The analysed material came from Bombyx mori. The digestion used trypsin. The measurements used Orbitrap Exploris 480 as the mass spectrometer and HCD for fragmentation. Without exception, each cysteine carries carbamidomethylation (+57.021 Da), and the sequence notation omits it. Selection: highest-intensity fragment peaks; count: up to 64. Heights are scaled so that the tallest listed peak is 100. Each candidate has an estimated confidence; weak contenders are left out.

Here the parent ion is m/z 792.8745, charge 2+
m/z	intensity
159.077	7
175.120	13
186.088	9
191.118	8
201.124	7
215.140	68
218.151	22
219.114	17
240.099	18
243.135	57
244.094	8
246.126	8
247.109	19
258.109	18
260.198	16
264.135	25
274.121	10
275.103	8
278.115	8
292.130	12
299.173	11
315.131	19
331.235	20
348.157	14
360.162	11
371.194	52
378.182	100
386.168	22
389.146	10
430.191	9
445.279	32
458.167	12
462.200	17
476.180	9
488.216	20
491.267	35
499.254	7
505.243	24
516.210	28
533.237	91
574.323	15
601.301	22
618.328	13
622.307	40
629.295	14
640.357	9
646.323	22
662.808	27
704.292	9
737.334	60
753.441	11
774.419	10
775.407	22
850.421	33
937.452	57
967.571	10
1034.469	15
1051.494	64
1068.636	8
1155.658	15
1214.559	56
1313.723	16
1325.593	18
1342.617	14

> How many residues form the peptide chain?
Its length is 13 residues.

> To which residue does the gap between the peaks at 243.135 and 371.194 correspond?
The observed gap, 128.059, agrees with the residue mass of glutamine (Q), 128.059.

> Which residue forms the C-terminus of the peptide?
Lysine, symbol K.

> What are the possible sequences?
LEQYNSLDMICAK
Chance of being right: 99%
Not ruled out: none

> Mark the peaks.
y2+ (218.151), y3+ (378.182), y4+ (491.267), y5+ (622.307), y6+ (737.334), y7+ (850.421), y8+ (937.452), y9+ (1051.494), y10+ (1214.559), y11+ (1342.617), b2+ (243.135), b3+ (371.194), y2-NH3+ (201.124), y6-H2O++ (360.162), y9-NH3+ (1034.469), y11-NH3+ (1325.593), y11-H2O++ (662.808), a2+ (215.140), internal EQ-H2O (240.099), internal IC-CO (246.126), internal EQ (258.109), internal QY-CO (264.135), internal IC (274.121), internal YN (278.115), internal QY (292.130)

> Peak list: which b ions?
b2 and b3.

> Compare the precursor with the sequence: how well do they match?
The calculated value is m/z 792.8735, and the resulting error is +1.3 ppm.

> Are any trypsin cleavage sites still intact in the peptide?
No missed cleavages.

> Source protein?
Scolexin (100101171, Q1HPY5), residues 208 to 220.